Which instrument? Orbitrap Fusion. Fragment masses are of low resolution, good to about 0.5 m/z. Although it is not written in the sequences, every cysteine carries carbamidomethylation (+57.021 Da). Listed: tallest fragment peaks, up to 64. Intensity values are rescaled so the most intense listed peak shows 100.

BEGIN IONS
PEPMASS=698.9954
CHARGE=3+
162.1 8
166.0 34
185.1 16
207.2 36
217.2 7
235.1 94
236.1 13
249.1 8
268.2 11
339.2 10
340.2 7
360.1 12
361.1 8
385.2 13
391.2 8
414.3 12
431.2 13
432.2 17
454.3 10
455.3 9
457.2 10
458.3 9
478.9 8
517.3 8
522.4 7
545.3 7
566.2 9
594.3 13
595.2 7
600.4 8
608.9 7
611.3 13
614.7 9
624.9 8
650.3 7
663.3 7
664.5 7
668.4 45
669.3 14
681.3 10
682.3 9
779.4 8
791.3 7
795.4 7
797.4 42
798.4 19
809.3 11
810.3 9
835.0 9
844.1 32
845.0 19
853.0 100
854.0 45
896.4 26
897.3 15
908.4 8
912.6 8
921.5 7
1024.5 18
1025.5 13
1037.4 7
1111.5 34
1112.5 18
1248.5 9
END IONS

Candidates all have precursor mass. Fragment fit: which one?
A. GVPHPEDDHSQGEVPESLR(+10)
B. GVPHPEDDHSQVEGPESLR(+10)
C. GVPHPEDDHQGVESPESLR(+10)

Best fit: B
How many b and y ions match? 14 for A, 17 for B and 13 for C.

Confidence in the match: 0.99
Ions assigned: 185.1 (y1); 385.2 (y3); 391.2 (b4); 594.3 (y5-NH3); 600.4 (b11²⁺); 611.3 (y5); 614.7 (y16³⁺); 624.9 (y11²⁺); 668.4 (y6); 669.3 (y6 13C); 779.4 (y7-H2O); 791.3 (b15²⁺); 795.4 (y14-H2O²⁺); 797.4 (y7); 798.4 (y7 13C); 844.1 (y15-H2O²⁺); 853.0 (y15²⁺); 896.4 (y8); 897.3 (y8 13C); 912.6 (y16-H2O²⁺); 921.5 (y16²⁺); 1024.5 (y9); 1025.5 (y9 13C); 1111.5 (y10); 1112.5 (y10 13C); 1248.5 (y11)